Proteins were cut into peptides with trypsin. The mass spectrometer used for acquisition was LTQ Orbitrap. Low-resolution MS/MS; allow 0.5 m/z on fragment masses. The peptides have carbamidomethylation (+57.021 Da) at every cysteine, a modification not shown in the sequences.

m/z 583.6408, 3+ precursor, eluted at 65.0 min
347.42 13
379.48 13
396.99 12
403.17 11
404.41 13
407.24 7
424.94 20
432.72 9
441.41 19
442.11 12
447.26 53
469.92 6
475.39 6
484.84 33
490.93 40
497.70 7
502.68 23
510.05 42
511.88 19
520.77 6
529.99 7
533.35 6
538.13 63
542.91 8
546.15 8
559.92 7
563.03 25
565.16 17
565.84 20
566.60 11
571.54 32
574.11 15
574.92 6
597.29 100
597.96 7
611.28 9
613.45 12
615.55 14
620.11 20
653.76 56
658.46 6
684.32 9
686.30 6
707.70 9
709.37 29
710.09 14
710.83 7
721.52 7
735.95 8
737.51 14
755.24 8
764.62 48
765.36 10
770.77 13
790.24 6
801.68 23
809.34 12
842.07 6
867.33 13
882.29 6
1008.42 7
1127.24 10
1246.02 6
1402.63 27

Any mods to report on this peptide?
No, none.

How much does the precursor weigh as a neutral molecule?
Taking the proton mass 1.00728 off the m/z and then multiplying by 3 gives 1747.901 Da.

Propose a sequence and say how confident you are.
* EISLLPSAASAQAYAEK (99%)

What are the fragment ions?
y4 (510.05), y6 (709.37), y8 (867.33), y9^2+ (469.92), y12^2+ (597.29), y13^2+ (653.76), y14^2+ (710.83), b9 (882.29), b9^2+ (442.11), b10^2+ (484.84), b11^2+ (520.77), b13^2+ (620.11), b14 (1402.63), b15^2+ (737.51), b5-H2O (538.13), b9-H2O^2+ (432.72), b11-H2O^2+ (511.88), b13-H2O^2+ (611.28), b16^2+ or y16-H2O^2+ (801.68)

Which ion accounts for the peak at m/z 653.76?
The signal at m/z 653.76 corresponds to y13^2+, namely the last 13 residues (LPSAASAQAYAEK), charge 2+.

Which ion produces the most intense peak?
The ion observed at m/z 597.29 is y12^2+. It represents the last 12 residues (PSAASAQAYAEK), charge 2+.

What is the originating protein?
Tubuliform egg casing silk strands structural domain-containing protein (NPIL_571941, A0A8X6MY14), residues 420 to 436.